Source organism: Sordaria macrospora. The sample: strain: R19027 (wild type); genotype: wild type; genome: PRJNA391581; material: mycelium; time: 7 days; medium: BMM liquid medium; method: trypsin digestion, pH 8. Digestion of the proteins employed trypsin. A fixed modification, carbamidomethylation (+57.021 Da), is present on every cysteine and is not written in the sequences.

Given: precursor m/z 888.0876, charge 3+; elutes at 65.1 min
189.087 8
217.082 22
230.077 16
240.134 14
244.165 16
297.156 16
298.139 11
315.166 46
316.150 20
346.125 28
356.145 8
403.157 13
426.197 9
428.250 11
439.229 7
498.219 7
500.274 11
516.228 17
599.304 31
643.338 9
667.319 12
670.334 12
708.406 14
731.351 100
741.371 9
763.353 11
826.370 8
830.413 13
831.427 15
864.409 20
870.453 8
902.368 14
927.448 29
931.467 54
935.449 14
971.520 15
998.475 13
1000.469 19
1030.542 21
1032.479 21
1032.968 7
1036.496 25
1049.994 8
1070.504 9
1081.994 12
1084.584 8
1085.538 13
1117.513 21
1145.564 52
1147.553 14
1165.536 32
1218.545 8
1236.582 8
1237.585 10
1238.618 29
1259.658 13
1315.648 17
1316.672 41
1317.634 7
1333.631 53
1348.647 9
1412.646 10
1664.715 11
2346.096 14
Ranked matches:
  NSILPSDATVCGNPAETATCEIVDK (90%)
Modified residues: only the fixed ones
Formula: C109H180N30O43S2
Precursor error: +5.5 ppm
Intensity explained: 24%
Cleavages seen: 10 of 24
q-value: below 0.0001
Protein: Jacalin-type lectin domain-containing protein (SMACR_08157, A0A8S8ZDX3)
Residues the ladder does not order: N1-I3, P5-V10, C11-N13, C20-K25
Peak labels:
| m/z | ion |
|---|---|
| 297.16 | b3-H2O |
| 298.14 | b3-NH3 |
| 315.17 | b3 |
| 428.25 | b4 |
| 667.32 | y12++ |
| 763.35 | y6 |
| 864.41 | y7 |
| 935.45 | y8 |
| 1036.50 | y9 |
| 1165.54 | y10 |
| 1236.58 | y11 |
| 1237.59 | y11 isotope |
| 1333.63 | y12 |
| 1664.72 | y15 |
Looks chimeric with: SDILAVHEFTHGAM(+15.99)ENWGLVTYR (3+, m/z 888.10): b3 316.15, y3 439.23, b5 500.27, y6 708.41